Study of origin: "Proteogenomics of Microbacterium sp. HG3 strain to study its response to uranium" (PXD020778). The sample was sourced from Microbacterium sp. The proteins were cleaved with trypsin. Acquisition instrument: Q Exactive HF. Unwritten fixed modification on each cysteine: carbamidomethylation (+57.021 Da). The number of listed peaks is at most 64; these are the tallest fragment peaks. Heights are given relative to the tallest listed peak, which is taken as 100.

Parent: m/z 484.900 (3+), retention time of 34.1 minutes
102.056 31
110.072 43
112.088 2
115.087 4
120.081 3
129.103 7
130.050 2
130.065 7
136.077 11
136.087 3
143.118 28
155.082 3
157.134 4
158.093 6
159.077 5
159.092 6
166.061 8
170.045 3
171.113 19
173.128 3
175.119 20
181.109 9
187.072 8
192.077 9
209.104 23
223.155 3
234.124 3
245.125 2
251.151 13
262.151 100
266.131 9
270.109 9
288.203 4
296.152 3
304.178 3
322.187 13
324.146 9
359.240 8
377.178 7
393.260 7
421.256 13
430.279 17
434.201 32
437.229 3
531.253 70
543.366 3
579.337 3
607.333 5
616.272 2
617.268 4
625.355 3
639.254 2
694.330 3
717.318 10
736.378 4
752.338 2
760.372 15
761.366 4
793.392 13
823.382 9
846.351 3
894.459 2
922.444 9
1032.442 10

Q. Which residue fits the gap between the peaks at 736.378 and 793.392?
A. The residue matching the gap of 57.014 is glycine (G), residue mass 57.021.

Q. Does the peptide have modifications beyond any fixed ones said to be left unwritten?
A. No modifications to list.

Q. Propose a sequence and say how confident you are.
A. VALHWEGEPGDSR 0.99

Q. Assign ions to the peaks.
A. 102.056 [Imm-E], 110.072 [Imm-H], 112.088 [Imm-R-NH3], 143.118 [a2], 155.082 [internal-PG], 158.093 [y1-NH3], 159.077 [internal-EG-CO], 159.092 [Imm-W], 171.113 [b2], 175.119 [y1], 187.072 [internal-EG], 223.155 [internal-LH-CO], 245.125 [y2-NH3], 251.151 [internal-LH], 262.151 [y2], 266.131 [y5^2], 270.109 [internal-PGD], 296.152 [internal-HW-CO], 322.187 [internal-ALH], 324.146 [internal-HW], 377.178 [y3], 393.260 [a4], 421.256 [b4], 434.201 [y4], 437.229 [internal-LHW], 531.253 [y5], 579.337 [a5], 607.333 [b5], 717.318 [y7], 736.378 [b6], 793.392 [b7], 922.444 [b8], 1032.442 [y9]

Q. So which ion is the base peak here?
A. Ion: y2. m/z: 262.151. Corresponds to the last 2 residues (SR), charge 1+.

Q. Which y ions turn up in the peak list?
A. y1, y2, y3, y4, y5, y7 and y9.

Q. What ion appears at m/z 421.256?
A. Ion: b4. m/z: 421.256. Corresponds to the first 4 residues (VALH), charge 1+.

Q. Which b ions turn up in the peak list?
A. b2, b4, b5, b6, b7 and b8.